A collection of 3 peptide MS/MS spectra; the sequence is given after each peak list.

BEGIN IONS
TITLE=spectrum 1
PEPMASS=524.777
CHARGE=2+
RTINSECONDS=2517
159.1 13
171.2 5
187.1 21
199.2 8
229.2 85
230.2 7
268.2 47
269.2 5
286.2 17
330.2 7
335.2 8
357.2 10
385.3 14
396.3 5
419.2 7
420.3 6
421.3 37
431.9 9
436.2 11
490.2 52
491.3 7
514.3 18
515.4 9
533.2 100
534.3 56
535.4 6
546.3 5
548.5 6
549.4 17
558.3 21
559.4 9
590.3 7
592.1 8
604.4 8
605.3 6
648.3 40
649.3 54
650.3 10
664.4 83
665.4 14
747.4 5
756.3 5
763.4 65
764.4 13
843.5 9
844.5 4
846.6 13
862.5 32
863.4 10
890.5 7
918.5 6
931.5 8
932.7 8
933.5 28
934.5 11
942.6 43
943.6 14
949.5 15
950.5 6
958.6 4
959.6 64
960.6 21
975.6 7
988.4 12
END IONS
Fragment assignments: 648.3 is y5, 862.5 is y7, 431.9 is y7++, 949.5 is y8, 846.6 is z7, 933.5 is z8, 187.1 is b2, 664.4 is c6, 763.4 is c7, 286.2 is y2-NH3, 931.5 is y8-H2O, 159.1 is z1 or a2, 533.2 is y4 or c5
Putative peptide: VSLTDMVQR (almost certain)

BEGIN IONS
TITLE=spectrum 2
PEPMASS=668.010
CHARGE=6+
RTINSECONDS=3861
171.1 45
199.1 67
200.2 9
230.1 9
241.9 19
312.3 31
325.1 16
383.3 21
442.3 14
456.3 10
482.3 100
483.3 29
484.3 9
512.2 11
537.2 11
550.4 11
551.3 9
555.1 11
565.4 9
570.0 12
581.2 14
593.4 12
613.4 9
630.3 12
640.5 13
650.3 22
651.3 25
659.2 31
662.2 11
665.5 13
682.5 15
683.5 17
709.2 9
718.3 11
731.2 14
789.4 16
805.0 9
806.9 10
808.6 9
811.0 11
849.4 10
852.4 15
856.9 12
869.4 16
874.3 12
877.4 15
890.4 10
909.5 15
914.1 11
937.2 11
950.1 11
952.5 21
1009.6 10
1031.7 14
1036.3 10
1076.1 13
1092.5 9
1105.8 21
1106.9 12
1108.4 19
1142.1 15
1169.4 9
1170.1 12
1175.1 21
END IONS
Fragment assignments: 482.3 is y4, 581.2 is y5, 682.5 is y6, 565.4 is z5, 199.1 is b2, 312.3 is b3, 383.3 is b4, 512.2 is b5, 613.4 is b6, 630.3 is c6, 1105.8 is c20++, 171.1 is a2
Putative peptide: VVLAETTNAHATLTGLHYYHQDWSHAAAYVTVPPLR (highly likely)

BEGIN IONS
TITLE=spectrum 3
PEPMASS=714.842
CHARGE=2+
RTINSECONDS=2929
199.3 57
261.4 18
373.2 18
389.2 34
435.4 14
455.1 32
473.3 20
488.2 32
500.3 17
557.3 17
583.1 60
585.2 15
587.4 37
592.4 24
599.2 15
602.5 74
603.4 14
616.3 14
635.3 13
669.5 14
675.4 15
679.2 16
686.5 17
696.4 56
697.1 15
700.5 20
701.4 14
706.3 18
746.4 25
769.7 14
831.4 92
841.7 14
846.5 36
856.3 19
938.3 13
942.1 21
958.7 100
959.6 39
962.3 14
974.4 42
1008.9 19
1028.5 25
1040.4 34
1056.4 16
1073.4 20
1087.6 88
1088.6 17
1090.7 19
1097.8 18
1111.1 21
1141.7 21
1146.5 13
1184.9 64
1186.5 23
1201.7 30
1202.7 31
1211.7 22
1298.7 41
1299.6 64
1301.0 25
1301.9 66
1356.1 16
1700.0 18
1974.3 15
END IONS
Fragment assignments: 373.2 is y3, 958.7 is y8, 488.2 is z4, 1056.4 is b8, 1073.4 is c8, 1186.5 is c9, 1299.6 is c10, 1028.5 is a8
Putative peptide: WFHDHSDMLLK (highly likely)

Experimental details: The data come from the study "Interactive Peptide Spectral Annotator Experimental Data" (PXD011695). Organisms in this study: Saccharomyces cerevisiae and Mus musculus. The sample: method: EThcD fragmentation. The peptides result from digestion with trypsin. MS2 fragmentation method: EThcD. Low-resolution MS/MS; allow 0.5 m/z on fragment masses.